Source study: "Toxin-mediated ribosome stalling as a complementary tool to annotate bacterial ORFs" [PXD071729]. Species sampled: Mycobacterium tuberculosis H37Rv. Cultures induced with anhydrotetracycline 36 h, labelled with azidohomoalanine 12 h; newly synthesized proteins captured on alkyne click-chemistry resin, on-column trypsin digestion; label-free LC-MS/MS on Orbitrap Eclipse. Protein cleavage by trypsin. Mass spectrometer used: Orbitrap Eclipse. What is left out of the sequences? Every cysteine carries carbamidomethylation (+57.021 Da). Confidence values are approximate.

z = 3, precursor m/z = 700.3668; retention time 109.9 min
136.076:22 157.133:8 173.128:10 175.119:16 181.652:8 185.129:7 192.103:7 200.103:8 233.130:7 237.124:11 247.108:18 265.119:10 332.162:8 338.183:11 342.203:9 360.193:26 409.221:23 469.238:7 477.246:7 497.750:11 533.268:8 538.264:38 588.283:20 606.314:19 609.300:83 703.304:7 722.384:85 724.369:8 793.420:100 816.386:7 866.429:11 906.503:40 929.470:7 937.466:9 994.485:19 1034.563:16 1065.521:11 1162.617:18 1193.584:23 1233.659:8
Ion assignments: Imm-Y = 136.076 | int LA-28 = 157.133 | y1 = 175.119 | int LA = 185.129 | int AQ = 200.103 | a2 = 237.124 | b2-18 = 247.108 | b2 = 265.119 | int PYA = 332.162 | y2 = 338.183 | int LLD = 342.203 | b3-18 = 360.193 | y3 = 409.221 | y4 = 538.264 | b5 = 606.314 | y5 = 609.300 | y6 = 722.384 | y7 = 793.420 | b7 = 866.429 | y8 = 906.503 | b8 = 937.466 | b9 = 994.485 | y9 = 1034.563 | b10 = 1065.521 | y11 = 1162.617 | b11 = 1193.584 | y12 = 1233.659
Interpretation: YTLLDPYAGAQLALAEAYR
Match probability: 99%
PTMs: none
Elemental formula: C97H147N23O29
Theoretical neutral mass: 2098.0735 Da
Explained intensity: 86%
Backbone bonds with an ion: 14 of 18
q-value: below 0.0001
Protein match: Phosphoribosylformylglycinamidine synthase subunit PurL (purL, P9WHL7)
Species: Mycobacterium tuberculosis
Measured neutral mass: 2098.079 Da